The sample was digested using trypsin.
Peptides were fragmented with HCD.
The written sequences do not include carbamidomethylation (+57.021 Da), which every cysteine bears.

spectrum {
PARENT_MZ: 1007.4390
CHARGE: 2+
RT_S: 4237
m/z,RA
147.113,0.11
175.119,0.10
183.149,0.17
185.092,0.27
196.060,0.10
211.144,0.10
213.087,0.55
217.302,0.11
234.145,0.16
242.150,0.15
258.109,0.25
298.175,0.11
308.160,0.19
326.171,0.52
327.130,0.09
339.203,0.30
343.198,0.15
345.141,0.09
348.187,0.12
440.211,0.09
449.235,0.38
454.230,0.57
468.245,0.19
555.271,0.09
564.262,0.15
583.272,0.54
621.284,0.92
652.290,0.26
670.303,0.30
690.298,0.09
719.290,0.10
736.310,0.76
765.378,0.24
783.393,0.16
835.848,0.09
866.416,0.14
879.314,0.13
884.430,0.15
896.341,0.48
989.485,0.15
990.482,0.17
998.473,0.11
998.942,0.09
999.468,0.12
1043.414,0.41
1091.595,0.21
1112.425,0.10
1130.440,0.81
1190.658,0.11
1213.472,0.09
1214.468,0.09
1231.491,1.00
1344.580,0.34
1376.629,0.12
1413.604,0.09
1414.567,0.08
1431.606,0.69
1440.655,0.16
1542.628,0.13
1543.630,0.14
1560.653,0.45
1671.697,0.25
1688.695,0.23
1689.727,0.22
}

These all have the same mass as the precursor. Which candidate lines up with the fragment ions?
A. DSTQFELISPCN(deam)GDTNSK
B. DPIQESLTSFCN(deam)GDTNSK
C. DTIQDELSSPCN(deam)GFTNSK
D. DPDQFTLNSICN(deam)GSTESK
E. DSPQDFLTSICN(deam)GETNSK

Select B (DPIQESLTSFCN(deam)GDTNSK).

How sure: very high, 99%
Explained peaks:
m/z 147.113: y1
m/z 183.149: internal-PI-CO
m/z 185.092: a2
m/z 211.144: internal-PI
m/z 213.087: b2
m/z 234.145: y2
m/z 242.150: internal-IQ
m/z 258.109: internal-QE
m/z 298.175: a3
m/z 308.160: b3-H2O
m/z 326.171: b3
m/z 327.130: internal-QES-H2O
m/z 339.203: internal-PIQ
m/z 345.141: internal-QES
m/z 348.187: y3
m/z 449.235: y4
m/z 454.230: b4
m/z 468.245: internal-PIQE
m/z 564.262: y5
m/z 583.272: b5
m/z 621.284: y6
m/z 652.290: b6-H2O
m/z 670.303: b6
m/z 719.290: y7-NH3
m/z 736.310: y7
m/z 765.378: b7-H2O
m/z 783.393: b7
m/z 835.848: y15-H2O++
m/z 879.314: y8-NH3
m/z 884.430: b8
m/z 896.341: y8
m/z 1043.414: y9
m/z 1112.425: y10-H2O
m/z 1130.440: y10
m/z 1213.472: y11-H2O
m/z 1214.468: y11-NH3
m/z 1231.491: y11
m/z 1344.580: y12
m/z 1413.604: y13-H2O
m/z 1414.567: y13-NH3
m/z 1431.606: y13
m/z 1542.628: y14-H2O
m/z 1543.630: y14-NH3
m/z 1560.653: y14
m/z 1688.695: y15